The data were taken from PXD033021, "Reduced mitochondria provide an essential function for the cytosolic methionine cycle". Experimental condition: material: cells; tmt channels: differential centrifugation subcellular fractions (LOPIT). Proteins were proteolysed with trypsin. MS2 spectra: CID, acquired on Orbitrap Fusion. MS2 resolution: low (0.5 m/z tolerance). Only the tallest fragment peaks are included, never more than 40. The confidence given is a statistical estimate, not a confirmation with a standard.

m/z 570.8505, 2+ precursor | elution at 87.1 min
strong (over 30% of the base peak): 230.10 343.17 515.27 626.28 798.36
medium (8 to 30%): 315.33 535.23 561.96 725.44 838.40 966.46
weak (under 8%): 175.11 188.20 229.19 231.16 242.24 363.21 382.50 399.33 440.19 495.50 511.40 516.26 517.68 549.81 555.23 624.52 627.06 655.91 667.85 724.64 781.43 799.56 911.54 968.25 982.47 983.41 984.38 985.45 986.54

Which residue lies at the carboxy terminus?
Residue: arginine (R).

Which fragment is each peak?
m/z 175.11: y1
m/z 515.27: y4
m/z 798.36: y7
m/z 343.17: b1
m/z 440.19: b2
m/z 511.40: b3
m/z 626.28: b4
m/z 725.44: b5
m/z 838.40: b6
m/z 966.46: b7
m/z 781.43: y7-NH3
m/z 315.33: a1
m/z 561.96: parent-H2O(2+)
m/z 516.26: y4 13C

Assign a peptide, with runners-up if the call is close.
(+229.16)-IPADVLQR, probability 0.99

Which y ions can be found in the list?
y1, y4 and y7.

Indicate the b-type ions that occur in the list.
b1, b2, b3, b4, b5, b6 and b7.

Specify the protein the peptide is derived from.
Vault protein inter-alpha-trypsin domain (PAPYR_5583, A0ABQ8ULP1), residues 170 to 177.